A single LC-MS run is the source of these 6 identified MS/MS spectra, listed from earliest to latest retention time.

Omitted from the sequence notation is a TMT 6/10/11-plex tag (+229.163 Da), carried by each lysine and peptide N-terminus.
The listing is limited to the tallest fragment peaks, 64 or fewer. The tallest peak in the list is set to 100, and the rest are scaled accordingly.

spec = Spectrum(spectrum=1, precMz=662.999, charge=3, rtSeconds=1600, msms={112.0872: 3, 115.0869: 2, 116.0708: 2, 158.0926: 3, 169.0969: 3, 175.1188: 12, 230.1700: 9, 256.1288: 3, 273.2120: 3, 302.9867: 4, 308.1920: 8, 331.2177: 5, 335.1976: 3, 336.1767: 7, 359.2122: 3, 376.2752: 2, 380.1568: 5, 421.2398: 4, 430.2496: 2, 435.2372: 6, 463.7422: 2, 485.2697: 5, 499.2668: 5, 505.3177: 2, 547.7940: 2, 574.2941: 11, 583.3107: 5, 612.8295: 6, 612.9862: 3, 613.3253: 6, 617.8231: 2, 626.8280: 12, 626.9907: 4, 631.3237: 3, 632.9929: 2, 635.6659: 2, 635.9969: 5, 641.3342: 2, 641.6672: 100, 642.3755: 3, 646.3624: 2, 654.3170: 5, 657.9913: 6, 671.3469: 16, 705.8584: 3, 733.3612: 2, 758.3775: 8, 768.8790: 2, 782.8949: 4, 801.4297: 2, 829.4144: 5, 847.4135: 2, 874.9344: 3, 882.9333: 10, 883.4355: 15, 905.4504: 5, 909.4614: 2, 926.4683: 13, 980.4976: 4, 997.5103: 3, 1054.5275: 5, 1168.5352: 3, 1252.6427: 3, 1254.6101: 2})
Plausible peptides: {"EAM(ox)RAEGAPASPPGSGTR": "confident, 99%"}
Modified residues: oxidation on M3
Calculated monoisotopic mass: 1985.9792 Da
Share of listed intensity explained: 56%
Bond coverage: 12 of 17
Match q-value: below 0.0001
Assigned peaks:
- 175.1188: y1
- 574.2941: y6
- 671.3469: y7
- 336.1767: y7^2+
- 758.3775: y8
- 829.4144: y9
- 926.4683: y10
- 463.7422: y10^2+
- 997.5103: y11
- 1054.5275: y12
- 1254.6101: y14
- 705.8584: y15^2+
- 359.2122: b1
- 430.2496: b2
- 158.0926: y1-NH3
- 654.3170: y7-NH3
- 1252.6427: b11-CH4SO
- 847.4135: b16-H2O^2+
- 331.2177: a1
- 641.6672: precursor-CH4SO^3+
- 256.1288: int(PAS)
- 112.0872: immonium R-NH3
- 230.1700: whole tag

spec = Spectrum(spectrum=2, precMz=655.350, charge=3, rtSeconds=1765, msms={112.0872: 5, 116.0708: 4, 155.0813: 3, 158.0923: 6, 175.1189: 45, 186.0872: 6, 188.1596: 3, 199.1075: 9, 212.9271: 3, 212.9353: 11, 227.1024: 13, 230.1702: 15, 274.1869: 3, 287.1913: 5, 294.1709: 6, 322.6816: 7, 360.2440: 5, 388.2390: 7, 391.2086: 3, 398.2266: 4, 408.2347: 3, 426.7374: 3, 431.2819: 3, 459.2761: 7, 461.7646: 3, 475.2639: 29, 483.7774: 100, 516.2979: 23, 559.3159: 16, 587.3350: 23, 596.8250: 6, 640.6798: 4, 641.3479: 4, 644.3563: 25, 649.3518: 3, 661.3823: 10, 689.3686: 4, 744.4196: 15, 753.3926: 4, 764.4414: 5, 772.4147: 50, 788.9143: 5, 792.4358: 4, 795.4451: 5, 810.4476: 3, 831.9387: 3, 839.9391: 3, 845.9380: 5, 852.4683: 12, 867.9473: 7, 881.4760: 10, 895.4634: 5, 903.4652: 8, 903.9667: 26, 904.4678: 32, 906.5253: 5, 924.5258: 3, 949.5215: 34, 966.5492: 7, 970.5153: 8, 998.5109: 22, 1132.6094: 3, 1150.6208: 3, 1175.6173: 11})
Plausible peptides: {"GTAGAGQPEPGPRPTSVR": "confident, 99%"}
Modified residues: only the fixed ones
Calculated monoisotopic mass: 1963.0438 Da
Share of listed intensity explained: 76%
Bond coverage: 11 of 17
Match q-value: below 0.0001
Assigned peaks:
- 175.1189: y1
- 274.1869: y2
- 559.3159: y5
- 966.5492: y9
- 483.7774: y9^2+
- 596.8250: y11^2+
- 689.3686: y13^2+
- 753.3926: y15^2+
- 788.9143: y16^2+
- 287.1913: b1
- 388.2390: b2
- 459.2761: b3
- 516.2979: b4
- 587.3350: b5
- 644.3563: b6
- 772.4147: b7
- 998.5109: b9
- 845.9380: b16^2+
- 158.0923: y1-NH3
- 795.4451: y7-NH3
- 398.2266: y7-NH3^2+
- 852.4683: y8-NH3
- 426.7374: y8-NH3^2+
- 949.5215: y9-NH3
- 475.2639: y9-NH3^2+
- 1175.6173: y11-NH3
- 360.2440: a2
- 431.2819: a3
- 744.4196: a7
- 970.5153: a9
- 649.3518: precursor-H2O^3+
- 155.0813: int(PG)
- 186.0872: int(GQ)
- 199.1075: int(PT)
- 227.1024: int(PE)
- 408.2347: int(PGPR)
- 112.0872: immonium R-NH3
- 230.1702: whole tag

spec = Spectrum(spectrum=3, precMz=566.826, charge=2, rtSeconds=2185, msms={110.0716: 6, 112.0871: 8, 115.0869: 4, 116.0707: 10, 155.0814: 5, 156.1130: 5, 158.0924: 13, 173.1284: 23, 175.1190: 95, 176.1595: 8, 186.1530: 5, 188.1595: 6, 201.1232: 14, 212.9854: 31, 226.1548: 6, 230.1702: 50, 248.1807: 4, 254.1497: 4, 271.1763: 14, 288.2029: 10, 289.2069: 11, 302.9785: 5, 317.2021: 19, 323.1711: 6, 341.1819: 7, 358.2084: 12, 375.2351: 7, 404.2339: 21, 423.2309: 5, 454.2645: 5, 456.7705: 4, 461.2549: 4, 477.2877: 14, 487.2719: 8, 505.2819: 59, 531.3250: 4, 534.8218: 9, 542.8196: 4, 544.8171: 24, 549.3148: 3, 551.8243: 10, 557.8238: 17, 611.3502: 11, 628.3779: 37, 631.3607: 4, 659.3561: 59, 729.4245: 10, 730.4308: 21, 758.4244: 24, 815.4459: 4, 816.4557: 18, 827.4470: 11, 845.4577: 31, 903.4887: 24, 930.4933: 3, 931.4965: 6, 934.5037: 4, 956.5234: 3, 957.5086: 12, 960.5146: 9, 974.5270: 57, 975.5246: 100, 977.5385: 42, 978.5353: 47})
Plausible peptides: {"SSTPGVSIR": "confident, 99%"}
Modified residues: only the fixed ones
Calculated monoisotopic mass: 1131.6451 Da
Share of listed intensity explained: 58%
Bond coverage: 8 of 8
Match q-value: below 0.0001
Assigned peaks:
- 175.1190: y1
- 288.2029: y2
- 375.2351: y3
- 531.3250: y5
- 628.3779: y6
- 729.4245: y7
- 816.4557: y8
- 317.2021: b1
- 404.2339: b2
- 505.2819: b3
- 659.3561: b5
- 758.4244: b6
- 845.4577: b7
- 158.0924: y1-NH3
- 271.1763: y2-NH3
- 358.2084: y3-NH3
- 611.3502: y6-NH3
- 487.2719: b3-H2O
- 827.4470: b7-H2O
- 289.2069: a1
- 477.2877: a3
- 631.3607: a5
- 730.4308: a6
- 557.8238: precursor-H2O^2+
- 155.0814: int(PG)
- 173.1284: int(SI-CO)
- 201.1232: int(SI)
- 254.1497: int(PGV)
- 341.1819: int(PGVS)
- 454.2645: int(PGVSI)
- 112.0871: immonium R-NH3
- 230.1702: whole tag

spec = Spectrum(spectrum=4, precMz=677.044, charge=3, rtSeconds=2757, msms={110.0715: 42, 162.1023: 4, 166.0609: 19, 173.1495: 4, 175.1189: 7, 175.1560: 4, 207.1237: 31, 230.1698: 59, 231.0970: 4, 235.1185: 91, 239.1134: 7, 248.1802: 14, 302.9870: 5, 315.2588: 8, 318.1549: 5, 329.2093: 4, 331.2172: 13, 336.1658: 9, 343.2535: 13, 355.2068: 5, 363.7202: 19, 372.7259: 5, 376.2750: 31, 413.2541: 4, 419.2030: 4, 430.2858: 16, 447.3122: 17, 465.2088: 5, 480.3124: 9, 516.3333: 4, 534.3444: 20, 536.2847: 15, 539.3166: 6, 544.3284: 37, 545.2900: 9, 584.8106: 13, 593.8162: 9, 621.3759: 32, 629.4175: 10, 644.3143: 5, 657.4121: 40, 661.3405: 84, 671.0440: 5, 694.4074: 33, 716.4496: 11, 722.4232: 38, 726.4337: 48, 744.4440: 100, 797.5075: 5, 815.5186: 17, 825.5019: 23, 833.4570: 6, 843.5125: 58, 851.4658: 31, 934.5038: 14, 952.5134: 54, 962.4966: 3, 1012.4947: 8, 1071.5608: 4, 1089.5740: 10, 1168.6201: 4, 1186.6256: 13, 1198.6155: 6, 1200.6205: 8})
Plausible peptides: {"TVNLSVPHTETSSAK": "confident, 99%"}
Modified residues: only the fixed ones
Calculated monoisotopic mass: 2028.1257 Da
Share of listed intensity explained: 77%
Bond coverage: 14 of 14
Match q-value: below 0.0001
Assigned peaks:
- 376.2750: y1
- 447.3122: y2
- 534.3444: y3
- 621.3759: y4
- 722.4232: y5
- 851.4658: y6
- 952.5134: y7
- 1089.5740: y8
- 545.2900: y8^2+
- 1186.6256: y9
- 593.8162: y9^2+
- 331.2172: b1
- 430.2858: b2
- 544.3284: b3
- 657.4121: b4
- 744.4440: b5
- 843.5125: b6
- 539.3166: b8^2+
- 833.4570: y6-H2O
- 934.5038: y7-H2O
- 1071.5608: y8-H2O
- 536.2847: y8-H2O^2+
- 1168.6201: y9-H2O
- 584.8106: y9-H2O^2+
- 726.4337: b5-H2O
- 825.5019: b6-H2O
- 516.3333: a3
- 629.4175: a4
- 716.4496: a5
- 815.5186: a6
- 671.0440: precursor-H2O^3+
- 207.1237: int(PH-CO)
- 231.0970: int(TE)
- 235.1185: int(PH)
- 239.1134: int(HT)
- 318.1549: int(PHT-H2O)
- 336.1658: int(PHT)
- 465.2088: int(PHTE)
- 110.0715: immonium H
- 230.1698: whole tag

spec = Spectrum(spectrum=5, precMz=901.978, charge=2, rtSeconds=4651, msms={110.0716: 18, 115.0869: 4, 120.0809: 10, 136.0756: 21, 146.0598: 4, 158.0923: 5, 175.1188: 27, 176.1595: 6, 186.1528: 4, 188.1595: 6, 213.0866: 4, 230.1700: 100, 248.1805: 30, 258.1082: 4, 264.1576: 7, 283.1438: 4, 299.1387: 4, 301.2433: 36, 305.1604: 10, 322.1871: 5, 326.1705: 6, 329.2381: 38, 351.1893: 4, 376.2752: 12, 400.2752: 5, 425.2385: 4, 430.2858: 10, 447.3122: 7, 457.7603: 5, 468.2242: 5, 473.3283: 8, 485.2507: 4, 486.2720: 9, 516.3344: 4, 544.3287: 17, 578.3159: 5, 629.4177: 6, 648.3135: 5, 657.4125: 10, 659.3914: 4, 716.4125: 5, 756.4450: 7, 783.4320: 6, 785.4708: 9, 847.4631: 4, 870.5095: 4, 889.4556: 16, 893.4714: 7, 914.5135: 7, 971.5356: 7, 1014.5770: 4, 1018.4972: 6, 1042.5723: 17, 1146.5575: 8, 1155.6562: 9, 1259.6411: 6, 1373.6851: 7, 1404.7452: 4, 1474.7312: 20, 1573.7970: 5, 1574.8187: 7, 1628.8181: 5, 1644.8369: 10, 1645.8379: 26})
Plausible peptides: {"VTNLQEGAIYYFR": "confident, 99%"}
Modified residues: only the fixed ones
Calculated monoisotopic mass: 1801.9566 Da
Share of listed intensity explained: 65%
Bond coverage: 12 of 12
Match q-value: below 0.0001
Assigned peaks:
- 175.1188: y1
- 322.1871: y2
- 485.2507: y3
- 648.3135: y4
- 889.4556: y7
- 1018.4972: y8
- 1146.5575: y9
- 1259.6411: y10
- 1373.6851: y11
- 1474.7312: y12
- 329.2381: b1
- 430.2858: b2
- 544.3287: b3
- 657.4125: b4
- 785.4708: b5
- 914.5135: b6
- 971.5356: b7
- 1042.5723: b8
- 1155.6562: b9
- 158.0923: y1-NH3
- 305.1604: y2-NH3
- 468.2242: y3-NH3
- 301.2433: a1
- 516.3344: a3
- 629.4177: a4
- 1014.5770: a8
- 893.4714: precursor-NH3^2+
- 258.1082: int(QE)
- 120.0809: immonium F
- 136.0756: immonium Y
- 230.1700: whole tag

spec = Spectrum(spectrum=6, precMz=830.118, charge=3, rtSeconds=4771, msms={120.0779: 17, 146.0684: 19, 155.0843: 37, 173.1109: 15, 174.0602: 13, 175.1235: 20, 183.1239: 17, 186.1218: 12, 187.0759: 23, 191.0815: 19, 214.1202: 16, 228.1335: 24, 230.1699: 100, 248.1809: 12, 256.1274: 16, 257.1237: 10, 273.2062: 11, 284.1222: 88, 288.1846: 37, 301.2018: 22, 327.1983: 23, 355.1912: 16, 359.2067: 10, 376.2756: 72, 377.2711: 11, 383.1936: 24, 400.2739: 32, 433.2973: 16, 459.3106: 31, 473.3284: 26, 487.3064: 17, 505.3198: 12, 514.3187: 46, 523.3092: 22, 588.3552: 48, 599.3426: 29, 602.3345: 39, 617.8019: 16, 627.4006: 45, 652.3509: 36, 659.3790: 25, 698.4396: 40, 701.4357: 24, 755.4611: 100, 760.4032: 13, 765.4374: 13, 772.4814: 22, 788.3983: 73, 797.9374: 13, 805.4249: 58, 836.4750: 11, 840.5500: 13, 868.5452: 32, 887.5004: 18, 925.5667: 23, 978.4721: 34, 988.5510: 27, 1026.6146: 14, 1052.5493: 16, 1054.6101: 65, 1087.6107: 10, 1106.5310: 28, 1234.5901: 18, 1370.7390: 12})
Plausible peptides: {"AVNIAGIGEPGEVTDAIEM(ox)K": "confident, 99%"}
Modified residues: oxidation on M19
Calculated monoisotopic mass: 2487.3296 Da
Share of listed intensity explained: 55%
Bond coverage: 14 of 19
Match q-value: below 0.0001
Assigned peaks:
- 376.2756: y1
- 523.3092: y2
- 652.3509: y3
- 765.4374: y4
- 836.4750: y5
- 1052.5493: y7
- 400.2739: b2
- 514.3187: b3
- 627.4006: b4
- 698.4396: b5
- 755.4611: b6
- 868.5452: b7
- 925.5667: b8
- 1054.6101: b9
- 459.3106: y2-CH4SO
- 588.3552: y3-CH4SO
- 701.4357: y4-CH4SO
- 772.4814: y5-CH4SO
- 887.5004: y6-CH4SO
- 988.5510: y7-CH4SO
- 1370.7390: y11-CH4SO
- 840.5500: a7
- 1026.6146: a9
- 228.1335: int(GIG)
- 284.1222: int(GEP)
- 383.1936: int(PGEV)
- 230.1699: whole tag

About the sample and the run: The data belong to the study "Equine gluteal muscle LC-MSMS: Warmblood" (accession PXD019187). Sample organism: Equus caballus. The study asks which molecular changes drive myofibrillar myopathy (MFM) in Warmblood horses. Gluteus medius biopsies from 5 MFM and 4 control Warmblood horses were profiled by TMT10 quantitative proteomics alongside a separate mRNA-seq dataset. Conditions of this sample: strain: Warmblood; material: gluteus medius muscle; mixed groups: myofibrillar myopathy and control horses in one TMT10 set; extract: RIPA buffer protein extract, tryptic peptides. Cleaved with trypsin. Instrument | Q Exactive HF.